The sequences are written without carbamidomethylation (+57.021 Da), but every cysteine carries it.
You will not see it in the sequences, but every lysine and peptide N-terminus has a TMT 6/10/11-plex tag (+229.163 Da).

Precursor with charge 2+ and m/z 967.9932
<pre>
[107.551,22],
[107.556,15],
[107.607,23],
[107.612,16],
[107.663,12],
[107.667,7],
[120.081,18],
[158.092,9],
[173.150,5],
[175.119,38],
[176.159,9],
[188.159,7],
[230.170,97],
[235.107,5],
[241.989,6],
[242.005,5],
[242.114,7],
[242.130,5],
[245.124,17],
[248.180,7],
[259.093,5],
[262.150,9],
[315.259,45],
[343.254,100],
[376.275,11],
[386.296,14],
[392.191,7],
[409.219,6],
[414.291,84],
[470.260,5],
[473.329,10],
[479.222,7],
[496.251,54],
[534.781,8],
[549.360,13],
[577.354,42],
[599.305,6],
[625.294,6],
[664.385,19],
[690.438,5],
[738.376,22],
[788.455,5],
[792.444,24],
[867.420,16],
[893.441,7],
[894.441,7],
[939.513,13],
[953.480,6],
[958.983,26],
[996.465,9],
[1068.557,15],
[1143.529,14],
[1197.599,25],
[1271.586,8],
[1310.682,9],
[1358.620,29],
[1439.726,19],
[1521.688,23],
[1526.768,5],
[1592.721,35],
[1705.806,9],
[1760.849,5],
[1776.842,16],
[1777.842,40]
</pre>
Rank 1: LAYSQFEELESFSR
Match confidence: 99%
Mods: only the fixed ones
Theoretical neutral mass: 1933.9624 Da
Bonds covered: 13 of 13
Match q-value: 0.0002
Taxon: Oceanidesulfovibrio marinus
Observed mass: 1933.972 Da
Order not shown by the fragments: none
What each peak is: 120.081 -> Imm-F, 158.092 -> y1-NH3, 175.119 -> y1, 230.170 -> intact tag, 235.107 -> int AY, 245.124 -> y2-NH3, 259.093 -> int EE, 262.150 -> y2, 315.259 -> a1, 343.254 -> b1, 386.296 -> a2, 392.191 -> y3-NH3, 409.219 -> y3, 414.291 -> b2, 479.222 -> y4-NH3, 496.251 -> y4, 549.360 -> a3, 577.354 -> b3, 625.294 -> y5, 664.385 -> b4, 738.376 -> y6, 792.444 -> b5, 867.420 -> y7, 939.513 -> b6, 958.983 -> precursor-H2O 2+, 996.465 -> y8, 1068.557 -> b7, 1143.529 -> y9, 1197.599 -> b8, 1271.586 -> y10, 1310.682 -> b9, 1358.620 -> y11, 1439.726 -> b10, 1521.688 -> y12, 1526.768 -> b11, 1592.721 -> y13, 1760.849 -> b13

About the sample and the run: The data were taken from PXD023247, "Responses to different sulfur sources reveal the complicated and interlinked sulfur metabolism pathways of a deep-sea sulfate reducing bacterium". The origin of the sample is Oceanidesulfovibrio marinus. Sample conditions: run type: fraction series; strain: CS1; material: cells. Proteolysis: trypsin. Spectra were recorded on Q Exactive Plus using HCD fragmentation.